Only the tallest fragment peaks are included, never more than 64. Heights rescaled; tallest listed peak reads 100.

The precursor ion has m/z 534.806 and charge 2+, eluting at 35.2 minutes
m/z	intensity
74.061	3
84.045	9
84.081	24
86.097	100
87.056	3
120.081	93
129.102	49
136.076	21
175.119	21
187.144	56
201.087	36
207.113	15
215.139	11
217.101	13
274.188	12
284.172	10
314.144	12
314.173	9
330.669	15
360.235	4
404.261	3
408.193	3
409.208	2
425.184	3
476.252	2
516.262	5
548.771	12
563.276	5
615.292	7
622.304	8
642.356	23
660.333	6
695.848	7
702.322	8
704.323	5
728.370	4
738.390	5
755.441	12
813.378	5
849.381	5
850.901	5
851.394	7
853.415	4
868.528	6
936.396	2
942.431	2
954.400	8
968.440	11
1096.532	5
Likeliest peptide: AELIGSLTHK, highly likely, 90%
Formula: C47H81N13O15
Monoisotopic mass: 1067.5975 Da
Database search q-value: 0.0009
Taxon: Mus musculus
Precursor neutral mass: 1067.597 Da
Stretches of unproven order: A1-E2, G5-T8, H9-K10
Ion assignments: 74.061 = Imm-T, 84.045 = Imm-E-H2O, 84.081 = Imm-K-NH3, 86.097 = Imm-L/I, 129.102 = y1-H2O, 201.087 = b2, 284.172 = y2, 314.173 = b3, 642.356 = y6, 755.441 = y7, 868.528 = y8

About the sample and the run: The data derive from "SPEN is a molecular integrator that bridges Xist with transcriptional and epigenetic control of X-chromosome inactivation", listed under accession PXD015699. This one is from Mus musculus. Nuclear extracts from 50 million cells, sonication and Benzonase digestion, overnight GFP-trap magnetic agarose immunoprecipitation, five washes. Recorded for this sample: material: nuclear extract; extract: GFP-trap immunoprecipitate. The protease used was trypsin. Fragment spectra were generated by HCD and measured on Q Exactive HF-X.